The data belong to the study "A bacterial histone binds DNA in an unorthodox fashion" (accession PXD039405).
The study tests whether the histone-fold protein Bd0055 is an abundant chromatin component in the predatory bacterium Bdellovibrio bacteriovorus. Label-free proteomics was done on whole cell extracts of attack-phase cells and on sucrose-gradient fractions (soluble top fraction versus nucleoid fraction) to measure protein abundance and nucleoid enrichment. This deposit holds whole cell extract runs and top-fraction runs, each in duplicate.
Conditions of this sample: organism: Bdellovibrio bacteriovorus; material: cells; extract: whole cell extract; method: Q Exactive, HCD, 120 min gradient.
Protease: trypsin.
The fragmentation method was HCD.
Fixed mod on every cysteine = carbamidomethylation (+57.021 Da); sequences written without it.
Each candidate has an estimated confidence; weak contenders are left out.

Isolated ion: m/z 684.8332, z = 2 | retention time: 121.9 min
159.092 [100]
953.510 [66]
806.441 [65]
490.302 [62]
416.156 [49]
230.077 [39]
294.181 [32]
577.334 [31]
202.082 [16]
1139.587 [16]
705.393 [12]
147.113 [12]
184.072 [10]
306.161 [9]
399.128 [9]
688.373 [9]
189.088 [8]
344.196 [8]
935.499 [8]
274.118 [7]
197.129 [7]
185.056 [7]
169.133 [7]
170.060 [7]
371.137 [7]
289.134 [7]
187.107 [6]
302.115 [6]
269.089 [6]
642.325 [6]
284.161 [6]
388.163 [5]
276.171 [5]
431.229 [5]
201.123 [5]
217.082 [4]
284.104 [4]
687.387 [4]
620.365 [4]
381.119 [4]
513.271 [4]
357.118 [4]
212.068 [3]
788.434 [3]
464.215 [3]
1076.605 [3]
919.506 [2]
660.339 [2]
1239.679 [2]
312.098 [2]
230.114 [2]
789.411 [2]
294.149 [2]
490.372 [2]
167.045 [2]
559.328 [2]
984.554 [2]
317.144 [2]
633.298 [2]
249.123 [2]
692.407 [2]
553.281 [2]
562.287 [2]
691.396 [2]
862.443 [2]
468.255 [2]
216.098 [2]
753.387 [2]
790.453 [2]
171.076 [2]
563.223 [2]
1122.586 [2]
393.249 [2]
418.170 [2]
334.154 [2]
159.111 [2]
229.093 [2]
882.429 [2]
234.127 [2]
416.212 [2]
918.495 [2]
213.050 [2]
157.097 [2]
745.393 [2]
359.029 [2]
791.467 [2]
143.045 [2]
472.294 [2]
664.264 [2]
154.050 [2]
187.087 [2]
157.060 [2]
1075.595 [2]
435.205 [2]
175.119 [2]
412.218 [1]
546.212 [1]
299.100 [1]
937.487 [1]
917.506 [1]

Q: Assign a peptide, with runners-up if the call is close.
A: NDWFTQSPVFK (firm, 99%)

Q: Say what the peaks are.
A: imm. W (159.092); y8 (953.510); y7 (806.441); y4 (490.302); b3 (416.156); b2 (230.077); y2 (294.181); y5 (577.334); a2 (202.082); y9 (1139.587); y6 (705.393); y1 (147.113); internal-WF-CO (306.161); b3-NH3 (399.128); y6-H2O²⁺ (344.196); y8-H2O (935.499); internal-DW-CO (274.118); internal-PV (197.129); internal-PV-CO (169.133); internal-DW (302.115); internal-SPV (284.161); a3 (388.163); y2-H2O (276.171); internal-SPVF (431.229); y6-H2O (687.387); b2-H2O (212.068); y7-H2O (788.434); internal-FTQS (464.215); internal-TQ (230.114); y7-NH3 (789.411); y5-H2O (559.328); internal-TQS (317.144); internal-FT (249.123); y8-H2O²⁺ (468.255); internal-QS (216.098); b4 (563.223); y3 (393.249); internal-WF (334.154); b2-NH3 (213.050); y4-H2O (472.294); internal-WFT (435.205); internal-QSPV (412.218)

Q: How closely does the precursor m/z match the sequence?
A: The m/z should be 684.8328 in theory, so the error is +0.6 ppm.